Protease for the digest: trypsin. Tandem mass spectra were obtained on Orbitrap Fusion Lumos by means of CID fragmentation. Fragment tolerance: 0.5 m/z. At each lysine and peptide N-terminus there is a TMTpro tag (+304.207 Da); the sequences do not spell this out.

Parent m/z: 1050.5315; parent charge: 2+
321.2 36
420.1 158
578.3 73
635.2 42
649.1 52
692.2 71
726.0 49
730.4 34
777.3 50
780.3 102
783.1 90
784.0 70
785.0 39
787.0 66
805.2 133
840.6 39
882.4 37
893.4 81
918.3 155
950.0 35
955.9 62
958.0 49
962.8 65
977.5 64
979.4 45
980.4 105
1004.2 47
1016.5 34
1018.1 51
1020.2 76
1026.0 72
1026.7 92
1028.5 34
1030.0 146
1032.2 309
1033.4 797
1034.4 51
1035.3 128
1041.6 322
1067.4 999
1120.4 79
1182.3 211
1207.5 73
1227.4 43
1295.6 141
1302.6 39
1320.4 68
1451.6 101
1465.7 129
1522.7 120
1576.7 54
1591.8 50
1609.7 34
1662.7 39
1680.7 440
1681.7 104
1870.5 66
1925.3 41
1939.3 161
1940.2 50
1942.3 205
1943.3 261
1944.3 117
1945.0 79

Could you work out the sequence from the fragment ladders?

The precursor ion (m/z 1050.5315, charge 2+) has a neutral mass of 2099.048 Da.

Stepping through the y ions from the C-terminus, beginning from water plus a proton (19.018):
y 578.3: +559.3 = a gap, left open
y 649.1: +70.8 = A
y 780.3: +131.2 = M
y 893.4: +113.1 = L/I
y 980.4: +87.0 = S
y 1067.4: +87.0 = S
y 1182.3: +114.9 = D
y 1295.6: +113.3 = L/I
y 1465.7: +170.1 = perhaps A + V, or G + L/I (order unknown)
y 1680.7: +215.0 = perhaps N + T, or Q + S (order unknown)
Final y -> MH+: 419.4 = D with the terminal +304.21

b ions read from the N-terminal end; the starting point is a proton (1.007):
b1 420.1: +419.1 = D with the terminal +304.21
b3 635.2: +215.1 = perhaps N + T, or Q + S (order unknown)
b4 692.2: +57.0 = G
b5 805.2: +113.0 = L/I
b6 918.3: +113.1 = L/I
b7 1033.4: +115.1 = D
b8 1120.4: +87.0 = S
b9 1207.5: +87.1 = S
b11 1451.6: +244.1 = perhaps D + E, or F + P, or L/I + M, or M(+15.99) + P (order unknown)
b12 1522.7: +71.1 = A
b13 1609.7: +87.0 = S
Mass difference, last b ion to MH+ minus H2O: 472.3 = a gap, left open

The steps fix D{215.1}GLLDSSLMAS{472.3}, where a mass stands for residues that they leave open. Each L may be isoleucine.

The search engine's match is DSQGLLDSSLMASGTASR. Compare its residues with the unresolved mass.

SQ accounts for the 215.1 gap (calc. 215.091).
GTASR accounts for the 472.3 gap (calc. 472.239).
The whole peptide comes to 2099.049 Da, against 2099.048 measured.

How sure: 0.99
Ion assignments:
  578.3 y6
  649.1 y7 +A
  780.3 y8 +M
  893.4 y9 +L
  980.4 y10 +S
  1067.4 y11 +S
  1182.3 y12 +D
  1295.6 y13 +L
  1465.7 y15 +GL
  1680.7 y17 +SQ
  420.1 b1 +D
  635.2 b3 +SQ
  692.2 b4 +G
  805.2 b5 +L
  918.3 b6 +L
  1033.4 b7 +D
  1120.4 b8 +S
  1207.5 b9 +S
  1451.6 b11 +LM
  1522.7 b12 +A
  1609.7 b13 +S
  1576.7 y16-17
  1662.7 y17-18
  1016.5 b7-17
  1302.6 b10-18
  1591.8 b13-18
  777.3 a5
  1041.6 precursor-18^2+
  1034.4 b7 iso1
  1681.7 y17 iso1